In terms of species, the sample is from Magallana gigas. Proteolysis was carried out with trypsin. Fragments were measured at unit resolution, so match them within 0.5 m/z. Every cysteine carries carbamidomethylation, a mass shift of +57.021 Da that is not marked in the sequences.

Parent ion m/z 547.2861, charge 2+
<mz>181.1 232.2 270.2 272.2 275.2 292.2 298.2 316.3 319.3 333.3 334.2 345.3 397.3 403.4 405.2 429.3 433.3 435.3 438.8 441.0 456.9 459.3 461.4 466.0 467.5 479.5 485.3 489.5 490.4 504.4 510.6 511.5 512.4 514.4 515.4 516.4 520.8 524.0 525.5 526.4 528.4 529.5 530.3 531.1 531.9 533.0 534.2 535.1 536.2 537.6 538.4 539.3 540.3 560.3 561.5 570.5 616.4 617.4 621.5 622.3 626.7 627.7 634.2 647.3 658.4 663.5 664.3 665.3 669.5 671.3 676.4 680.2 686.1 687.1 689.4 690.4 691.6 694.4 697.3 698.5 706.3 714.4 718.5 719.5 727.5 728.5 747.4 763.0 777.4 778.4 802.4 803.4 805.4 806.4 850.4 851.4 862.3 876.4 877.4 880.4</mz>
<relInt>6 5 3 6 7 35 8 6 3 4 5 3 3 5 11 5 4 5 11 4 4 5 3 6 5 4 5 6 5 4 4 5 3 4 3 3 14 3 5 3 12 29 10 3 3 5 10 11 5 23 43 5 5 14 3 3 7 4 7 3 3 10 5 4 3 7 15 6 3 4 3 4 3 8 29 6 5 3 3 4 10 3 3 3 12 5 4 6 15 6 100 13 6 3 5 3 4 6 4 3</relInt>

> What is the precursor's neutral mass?
It is 1092.558 Da, since (m/z − 1.00728) × 2 gives that value.

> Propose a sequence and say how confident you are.
YQLETNIGR 0.99

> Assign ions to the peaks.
{"232.2": "y2", "275.2": "b2-NH3", "292.2": "b2", "405.2": "b3", "459.3": "y4", "534.2": "b4", "538.4": "p-H2O^2", "560.3": "y5", "561.5": "y5+i", "671.3": "y6-H2O", "689.4": "y6", "690.4": "y6+i", "802.4": "y7", "803.4": "y7+i", "862.3": "b7"}

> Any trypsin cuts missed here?
None were missed.

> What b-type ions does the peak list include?
b2, b3, b4 and b7.

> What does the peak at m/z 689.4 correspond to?
The identity of the m/z 689.4 peak is y6: the last 6 residues (ETNIGR), charge 1+.